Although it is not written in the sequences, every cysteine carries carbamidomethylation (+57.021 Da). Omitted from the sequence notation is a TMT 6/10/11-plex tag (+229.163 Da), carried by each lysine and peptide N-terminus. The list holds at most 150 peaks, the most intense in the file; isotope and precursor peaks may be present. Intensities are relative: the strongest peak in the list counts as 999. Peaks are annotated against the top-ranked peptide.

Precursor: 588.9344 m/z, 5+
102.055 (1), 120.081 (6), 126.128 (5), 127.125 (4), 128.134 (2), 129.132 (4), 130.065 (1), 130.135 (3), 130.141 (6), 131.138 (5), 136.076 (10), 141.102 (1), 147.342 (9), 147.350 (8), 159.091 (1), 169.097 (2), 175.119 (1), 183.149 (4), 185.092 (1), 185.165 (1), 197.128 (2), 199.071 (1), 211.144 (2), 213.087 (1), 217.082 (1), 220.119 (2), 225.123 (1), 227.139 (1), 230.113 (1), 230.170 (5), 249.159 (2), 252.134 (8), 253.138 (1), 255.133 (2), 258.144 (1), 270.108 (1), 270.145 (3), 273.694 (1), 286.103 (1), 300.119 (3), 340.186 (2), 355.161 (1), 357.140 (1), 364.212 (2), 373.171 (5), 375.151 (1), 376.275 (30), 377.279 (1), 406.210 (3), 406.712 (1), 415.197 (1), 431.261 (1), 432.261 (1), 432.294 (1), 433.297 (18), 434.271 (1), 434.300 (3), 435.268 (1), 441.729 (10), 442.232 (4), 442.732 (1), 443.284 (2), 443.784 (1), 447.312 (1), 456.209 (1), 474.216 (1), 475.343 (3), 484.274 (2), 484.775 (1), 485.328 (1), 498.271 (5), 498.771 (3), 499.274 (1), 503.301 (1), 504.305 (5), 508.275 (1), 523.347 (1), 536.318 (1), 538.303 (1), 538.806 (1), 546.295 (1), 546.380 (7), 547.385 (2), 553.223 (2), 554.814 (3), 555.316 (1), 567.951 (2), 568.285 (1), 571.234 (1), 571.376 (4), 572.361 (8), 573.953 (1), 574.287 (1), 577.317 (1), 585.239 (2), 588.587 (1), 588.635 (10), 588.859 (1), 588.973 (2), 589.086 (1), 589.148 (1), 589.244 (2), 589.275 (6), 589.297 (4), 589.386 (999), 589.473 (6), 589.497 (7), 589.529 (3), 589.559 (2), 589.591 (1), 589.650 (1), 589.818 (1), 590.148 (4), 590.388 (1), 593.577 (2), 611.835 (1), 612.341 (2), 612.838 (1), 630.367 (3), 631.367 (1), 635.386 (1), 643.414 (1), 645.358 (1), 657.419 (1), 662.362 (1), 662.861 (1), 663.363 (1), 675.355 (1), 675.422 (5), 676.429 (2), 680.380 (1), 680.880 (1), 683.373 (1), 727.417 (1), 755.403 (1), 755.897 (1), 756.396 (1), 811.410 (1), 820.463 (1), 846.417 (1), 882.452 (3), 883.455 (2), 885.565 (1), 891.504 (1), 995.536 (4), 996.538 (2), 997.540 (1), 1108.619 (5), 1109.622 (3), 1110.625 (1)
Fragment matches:
- y1 +K, 376.28
- y2 +G, 433.30
- y3 +L, 546.38
- y3++, 273.69
- y4 +E, 675.42
- y6 +PI, 885.57
- y6++, 443.28
- b5, 811.41
- b5++, 406.21
- b6 +A, 882.45
- b6++, 441.73
- b7 +I, 995.54
- b7++, 498.27
- b8 +I, 1108.62
- b8++, 554.81
- y4-H2O, 657.42
- b11-H2O++, 680.38
- int PA-CO, 141.10
- int PA, 169.10
- int IP-CO, 183.15
- int DP-CO, 185.09
- int DT-H2O, 199.07
- int IP, 211.14
- int DP, 213.09
- int DT, 217.08
- int PAT-H2O, 252.13
- int PAT, 270.15
- int PIE, 340.19
- int PATYL, 546.30
- int PATYLV, 645.36
- immonium E, 102.06
- immonium Y, 136.08
- whole tag, 230.17
- reporter, 126.13
- reporter, 127.13
- reporter, 128.13
- reporter, 129.13
- reporter, 130.14
- reporter, 130.14
- reporter, 131.14
- int PAT-H2O iso1, 253.14
- y1 iso1, 377.28
- b5++ iso1, 406.71
- y2 iso1, 434.30
- b6++ iso1, 442.23
- b6++ iso2, 442.73
- y6++ iso1, 443.78
- b7++ iso1, 498.77
- b7++ iso2, 499.27
- y3 iso1, 547.39
- b8++ iso1, 555.32
- y4 iso1, 676.43
- b11-H2O++ iso1, 680.88
- b6 iso1, 883.46
- b7 iso1, 996.54
- b7 iso2, 997.54
- b8 iso1, 1109.62
- b8 iso2, 1110.63
Match: HIDTDAIIPATYLVSTDPIELGK (90%)
Chemical formula: C128[13C]8H220N28[15N]2O41 | Monoisotopic mass: 2939.6261 Da | Precursor error: +3.2 ppm | Share of listed intensity explained: 15% | Backbone bonds with an ion: 9 of 22 | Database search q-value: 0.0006 | Protein: 3-isopropylmalate dehydratase small subunit (leuD, A0A6P1ZJS0) | Location: 15-37 | Measured neutral mass: 2939.636 Da | Specificity: one end was not made by the enzyme | Stretches of unproven order: H1-D5, P9-D17, P18-I19

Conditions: The sample under study is from Oceanidesulfovibrio marinus. Sample details: run type: fraction series; strain: CS1; material: cells. The digest was prepared with trypsin. The mass spectrometer used was Q Exactive Plus, with HCD as the fragmentation method.